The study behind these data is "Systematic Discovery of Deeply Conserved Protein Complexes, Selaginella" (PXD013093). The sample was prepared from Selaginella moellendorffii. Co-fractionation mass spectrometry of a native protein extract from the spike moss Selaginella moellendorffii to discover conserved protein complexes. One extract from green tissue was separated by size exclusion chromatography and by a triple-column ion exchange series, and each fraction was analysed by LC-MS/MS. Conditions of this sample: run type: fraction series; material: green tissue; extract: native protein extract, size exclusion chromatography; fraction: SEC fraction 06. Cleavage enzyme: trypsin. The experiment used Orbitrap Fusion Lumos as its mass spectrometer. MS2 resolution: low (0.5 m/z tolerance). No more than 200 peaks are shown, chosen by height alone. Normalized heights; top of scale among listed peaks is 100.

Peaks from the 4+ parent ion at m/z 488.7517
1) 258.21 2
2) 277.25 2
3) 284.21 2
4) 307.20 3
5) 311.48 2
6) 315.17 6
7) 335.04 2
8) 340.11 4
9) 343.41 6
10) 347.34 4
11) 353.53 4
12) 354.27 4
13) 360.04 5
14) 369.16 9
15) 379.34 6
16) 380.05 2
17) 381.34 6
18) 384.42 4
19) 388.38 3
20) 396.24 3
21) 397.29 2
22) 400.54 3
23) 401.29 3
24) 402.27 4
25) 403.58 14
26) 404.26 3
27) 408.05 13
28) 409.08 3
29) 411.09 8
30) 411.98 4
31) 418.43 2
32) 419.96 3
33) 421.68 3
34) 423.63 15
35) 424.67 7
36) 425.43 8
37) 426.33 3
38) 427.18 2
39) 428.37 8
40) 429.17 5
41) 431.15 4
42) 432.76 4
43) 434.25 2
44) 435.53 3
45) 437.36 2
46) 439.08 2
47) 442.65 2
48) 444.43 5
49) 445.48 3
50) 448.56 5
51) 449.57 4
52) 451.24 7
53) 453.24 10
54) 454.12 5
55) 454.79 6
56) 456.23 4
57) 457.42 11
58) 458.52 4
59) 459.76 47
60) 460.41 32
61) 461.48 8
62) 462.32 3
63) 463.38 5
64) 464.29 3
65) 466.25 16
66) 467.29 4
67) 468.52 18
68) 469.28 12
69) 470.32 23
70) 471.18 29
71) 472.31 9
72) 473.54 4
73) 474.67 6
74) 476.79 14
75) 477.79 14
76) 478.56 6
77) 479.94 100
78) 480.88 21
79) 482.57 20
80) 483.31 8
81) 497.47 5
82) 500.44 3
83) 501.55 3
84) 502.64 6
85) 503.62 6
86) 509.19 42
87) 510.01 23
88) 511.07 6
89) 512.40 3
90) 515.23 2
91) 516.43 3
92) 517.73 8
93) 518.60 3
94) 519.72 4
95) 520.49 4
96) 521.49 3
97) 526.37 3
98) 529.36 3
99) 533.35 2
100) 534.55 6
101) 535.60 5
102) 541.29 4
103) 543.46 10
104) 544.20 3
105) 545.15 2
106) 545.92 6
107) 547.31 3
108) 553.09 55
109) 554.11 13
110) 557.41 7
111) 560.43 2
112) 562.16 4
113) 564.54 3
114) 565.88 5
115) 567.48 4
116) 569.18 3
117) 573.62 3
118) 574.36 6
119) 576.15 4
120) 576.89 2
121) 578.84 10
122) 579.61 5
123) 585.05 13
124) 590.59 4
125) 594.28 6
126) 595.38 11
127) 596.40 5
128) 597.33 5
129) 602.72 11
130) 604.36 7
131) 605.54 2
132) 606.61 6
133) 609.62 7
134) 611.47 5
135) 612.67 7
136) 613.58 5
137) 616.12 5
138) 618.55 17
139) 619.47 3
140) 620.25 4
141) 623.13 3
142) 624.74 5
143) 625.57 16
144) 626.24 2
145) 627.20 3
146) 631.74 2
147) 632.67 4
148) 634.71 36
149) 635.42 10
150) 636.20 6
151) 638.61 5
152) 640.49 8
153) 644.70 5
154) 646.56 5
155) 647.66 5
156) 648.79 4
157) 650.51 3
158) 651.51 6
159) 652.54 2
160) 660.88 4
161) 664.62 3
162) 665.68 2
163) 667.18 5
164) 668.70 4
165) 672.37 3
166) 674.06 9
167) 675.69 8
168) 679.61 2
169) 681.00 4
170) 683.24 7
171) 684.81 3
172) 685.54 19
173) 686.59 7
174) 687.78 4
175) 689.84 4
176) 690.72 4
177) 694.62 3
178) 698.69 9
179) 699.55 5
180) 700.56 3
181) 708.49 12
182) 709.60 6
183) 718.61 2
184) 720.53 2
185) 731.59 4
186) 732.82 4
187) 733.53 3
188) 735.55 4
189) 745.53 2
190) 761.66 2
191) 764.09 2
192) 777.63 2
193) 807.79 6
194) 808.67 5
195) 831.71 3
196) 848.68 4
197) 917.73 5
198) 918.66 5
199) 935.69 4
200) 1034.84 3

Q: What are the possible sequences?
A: AENLEQYSVISSHPLHK
How sure: 99%

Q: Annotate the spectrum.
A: y2 = 284.21, y8²⁺ = 459.76, y10²⁺ = 553.09, y10³⁺ = 369.16, y11²⁺ = 634.71, y11³⁺ = 423.63, y12²⁺ = 698.69, y12³⁺ = 466.25, b3 = 315.17, b8²⁺ = 468.52, y9²⁺ or y13³⁺ = 509.19